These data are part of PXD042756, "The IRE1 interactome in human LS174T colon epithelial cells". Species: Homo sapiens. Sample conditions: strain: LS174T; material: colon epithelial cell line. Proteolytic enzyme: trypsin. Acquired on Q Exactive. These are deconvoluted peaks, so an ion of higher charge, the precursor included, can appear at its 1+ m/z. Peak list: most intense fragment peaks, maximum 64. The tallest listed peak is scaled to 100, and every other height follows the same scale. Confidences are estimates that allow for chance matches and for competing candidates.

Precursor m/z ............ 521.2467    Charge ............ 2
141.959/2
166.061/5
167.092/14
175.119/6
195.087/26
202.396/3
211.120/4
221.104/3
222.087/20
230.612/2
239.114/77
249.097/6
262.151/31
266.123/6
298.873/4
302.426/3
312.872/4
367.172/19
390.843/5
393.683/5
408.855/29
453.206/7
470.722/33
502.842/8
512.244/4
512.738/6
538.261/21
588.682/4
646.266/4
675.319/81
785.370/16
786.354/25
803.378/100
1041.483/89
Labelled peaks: y1 at 175.119, y2 at 262.151, y4 at 538.261, y5 at 675.319, y6 at 803.378, y7 2+ at 470.722, b2 at 239.114, b3 at 367.172, y6-H2O at 785.370, y6-NH3 at 786.354, y6-NH3 2+ at 393.683, b2-H2O at 221.104, a2 at 211.120, prec-H2O 2+ at 512.244, prec-NH3 2+ at 512.738, prec at 1041.483, internal HQ at 266.123
Putative IDs:
#1 THQHFESR (0.99)
PTMs: none | Formula: C44H64N16O14 | Mass error: +0.1 ppm | Intensity explained: 79% | Bond coverage: 6 of 7 | Source protein: Unconventional myosin-Ib (MYO1B, O43795) | Cleavage: one end was not made by the enzyme | Order not fixed by the main ion series: F5-E6